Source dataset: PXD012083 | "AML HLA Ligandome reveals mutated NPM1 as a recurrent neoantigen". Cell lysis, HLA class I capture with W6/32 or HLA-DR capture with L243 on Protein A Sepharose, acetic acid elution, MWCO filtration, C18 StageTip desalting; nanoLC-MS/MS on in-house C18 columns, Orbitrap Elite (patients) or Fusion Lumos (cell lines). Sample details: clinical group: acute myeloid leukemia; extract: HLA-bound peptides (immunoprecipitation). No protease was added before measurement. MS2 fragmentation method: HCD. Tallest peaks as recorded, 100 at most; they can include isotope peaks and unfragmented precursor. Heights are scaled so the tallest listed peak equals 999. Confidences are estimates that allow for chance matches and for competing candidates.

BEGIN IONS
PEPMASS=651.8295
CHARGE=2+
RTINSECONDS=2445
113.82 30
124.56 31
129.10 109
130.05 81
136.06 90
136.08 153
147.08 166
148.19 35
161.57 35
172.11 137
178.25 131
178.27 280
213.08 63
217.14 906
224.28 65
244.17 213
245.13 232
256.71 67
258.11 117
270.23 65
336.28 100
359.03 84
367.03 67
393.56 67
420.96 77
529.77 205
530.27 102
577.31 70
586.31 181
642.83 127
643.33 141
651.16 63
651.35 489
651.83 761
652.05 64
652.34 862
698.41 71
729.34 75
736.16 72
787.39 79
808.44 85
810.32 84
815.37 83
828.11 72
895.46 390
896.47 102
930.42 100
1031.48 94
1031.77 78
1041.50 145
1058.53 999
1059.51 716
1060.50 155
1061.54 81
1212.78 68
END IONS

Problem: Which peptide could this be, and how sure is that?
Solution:
1. MIYSTRYGSPK	almost certain, 99%

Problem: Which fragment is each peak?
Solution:
m/z 244.17: y2 +PK
m/z 808.44: y7
m/z 895.46: y8 +S
m/z 1058.53: y9 +Y
m/z 529.77: y9(2+)
m/z 586.31: y10(2+) +I
m/z 245.13: b2 +MI
m/z 129.10: y1-18
m/z 217.14: a2
m/z 642.83: precursor-18(2+)
m/z 651.83: precursor(2+)
m/z 136.08: imm. Y
m/z 530.27: y9(2+) 13C
m/z 643.33: precursor-18(2+) 13C
m/z 652.34: precursor(2+) 13C
m/z 896.47: y8 13C

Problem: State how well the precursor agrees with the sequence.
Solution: Calculation gives m/z 651.8292, hence an error of +0.5 ppm.

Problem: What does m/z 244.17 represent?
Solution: The ion at m/z 244.17 is y2, corresponding to the last 2 residues (PK), charge 1+.

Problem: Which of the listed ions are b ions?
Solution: b2.

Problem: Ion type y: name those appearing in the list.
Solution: y2, y7, y8, y9 and y10.